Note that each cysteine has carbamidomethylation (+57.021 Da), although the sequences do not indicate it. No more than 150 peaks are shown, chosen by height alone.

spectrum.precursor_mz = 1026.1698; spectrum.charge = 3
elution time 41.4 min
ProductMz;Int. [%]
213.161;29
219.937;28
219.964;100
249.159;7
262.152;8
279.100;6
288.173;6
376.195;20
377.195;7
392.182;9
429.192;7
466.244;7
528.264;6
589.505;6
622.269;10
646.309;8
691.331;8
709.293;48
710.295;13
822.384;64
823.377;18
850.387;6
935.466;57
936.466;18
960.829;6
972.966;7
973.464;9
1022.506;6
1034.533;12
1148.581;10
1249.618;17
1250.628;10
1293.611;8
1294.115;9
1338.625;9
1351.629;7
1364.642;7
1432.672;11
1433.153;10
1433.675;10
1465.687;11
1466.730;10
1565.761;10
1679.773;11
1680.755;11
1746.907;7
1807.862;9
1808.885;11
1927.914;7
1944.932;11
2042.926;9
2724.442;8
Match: VLYDAEISQIHQS[Formyl]VTDTNVILSMDNSR
Estimated confidence: uncertain, 45%
Not ruled out: VLYDAEISQIHQSVT[Formyl]DTNVILSMDNSR (uncertain, 40%)
The peaks do not settle the modification site.
From protein: Keratin, type II cytoskeletal 2 epidermal (KRT2, P35908); Observed mass: 3075.488 Da
Fragment annotation for the leading candidate: {"822.384": "y7", "935.466": "y8", "709.293": "y6", "213.161": "b2", "376.195": "y3", "936.466": "y8 13C", "1249.618": "y11", "710.295": "y6 13C", "1034.533": "y9", "1944.932": "y17", "1465.687": "y13", "1432.672": "y25++", "1679.773": "y15", "1250.628": "y11 13C", "1148.581": "y10", "622.269": "y5", "392.182": "int(LYD)", "973.464": "y17++ 13C", "1294.115": "y23++ 13C", "2042.926": "b18", "1807.862": "y16", "262.152": "y2", "691.331": "b6", "1293.611": "y23++", "972.966": "y17++", "1364.642": "y12", "466.244": "int(SQIH)", "1927.914": "y17-NH3", "279.100": "int(YD)"}

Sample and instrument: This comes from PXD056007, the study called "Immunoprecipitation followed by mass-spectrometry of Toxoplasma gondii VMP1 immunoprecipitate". Sample source (organism): Toxoplasma gondii RH. Sample details: strain: RH TIR1; material: tachyzoites grown in human foreskin fibroblasts; genotype: parental (RHTIR1); treatment: no auxin (IAA); time: 48 h post-infection; extract: anti-HA immunoprecipitate. enzyme=trypsin. Instrument used: Q Exactive HF. Fragmentation used: HCD.